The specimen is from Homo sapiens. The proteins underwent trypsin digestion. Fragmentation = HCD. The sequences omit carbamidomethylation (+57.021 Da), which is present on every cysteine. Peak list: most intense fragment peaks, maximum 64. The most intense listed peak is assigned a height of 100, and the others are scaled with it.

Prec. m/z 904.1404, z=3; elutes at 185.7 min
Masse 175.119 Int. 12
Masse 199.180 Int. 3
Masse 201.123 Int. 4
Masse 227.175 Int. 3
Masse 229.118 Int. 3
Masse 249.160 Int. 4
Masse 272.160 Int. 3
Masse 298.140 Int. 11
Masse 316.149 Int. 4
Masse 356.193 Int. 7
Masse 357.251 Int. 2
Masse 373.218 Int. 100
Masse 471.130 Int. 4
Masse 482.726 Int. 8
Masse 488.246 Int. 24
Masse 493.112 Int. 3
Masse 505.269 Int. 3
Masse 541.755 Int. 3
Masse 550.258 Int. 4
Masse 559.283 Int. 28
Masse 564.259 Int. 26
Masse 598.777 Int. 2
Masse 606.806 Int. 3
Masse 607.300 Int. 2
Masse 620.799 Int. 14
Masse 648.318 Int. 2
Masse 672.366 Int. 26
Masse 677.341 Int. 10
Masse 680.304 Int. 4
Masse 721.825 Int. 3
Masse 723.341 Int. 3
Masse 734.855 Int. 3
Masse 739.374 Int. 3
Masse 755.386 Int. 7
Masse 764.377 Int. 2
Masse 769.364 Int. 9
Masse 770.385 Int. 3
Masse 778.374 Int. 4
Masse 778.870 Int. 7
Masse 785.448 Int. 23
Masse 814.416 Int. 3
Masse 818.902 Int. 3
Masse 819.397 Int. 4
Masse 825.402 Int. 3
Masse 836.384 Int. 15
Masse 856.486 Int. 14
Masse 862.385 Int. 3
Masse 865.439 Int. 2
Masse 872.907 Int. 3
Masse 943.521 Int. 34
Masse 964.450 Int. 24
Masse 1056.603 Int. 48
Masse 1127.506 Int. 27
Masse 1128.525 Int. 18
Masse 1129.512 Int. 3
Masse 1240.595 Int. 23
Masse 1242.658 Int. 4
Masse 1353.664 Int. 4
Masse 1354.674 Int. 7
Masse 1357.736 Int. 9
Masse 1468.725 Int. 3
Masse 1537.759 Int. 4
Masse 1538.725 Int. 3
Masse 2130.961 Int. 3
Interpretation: N(+0.98)DIQHAGVQYILDSVISALLADPTR
P(correct): 75%
Next best: NDIQ(+0.98)HAGVQYILDSVISALLADPTR (confidence 20%)
Same sequence; the site is what is uncertain.
Peak annotations (top candidate): 175.119 (y1); 199.180 (internal IL-28); 201.123 (internal IS); 227.175 (internal IL); 229.118 (internal DI); 272.160 (internal ISA); 316.149 (a3); 356.193 (y3-17); 373.218 (y3); 482.726 (b9(2+)); 488.246 (y4); 559.283 (y5); 564.259 (b10(2+)); 620.799 (b11(2+)); 672.366 (y6); 677.341 (b12(2+)); 680.304 (b6); 734.855 (b13(2+)); 769.364 (b14-18(2+)); 778.374 (b14(2+)); 778.870 (b14(2+) iso1); 785.448 (y7); 818.902 (b15-18(2+)); 819.397 (b15-17(2+)); 836.384 (b8); 856.486 (y8); 943.521 (y9); 964.450 (b9); 1056.603 (y10); 1127.506 (b10); 1240.595 (b11); 1353.664 (b12); 1354.674 (b12 iso1); 1357.736 (y13); 1538.725 (b14-17)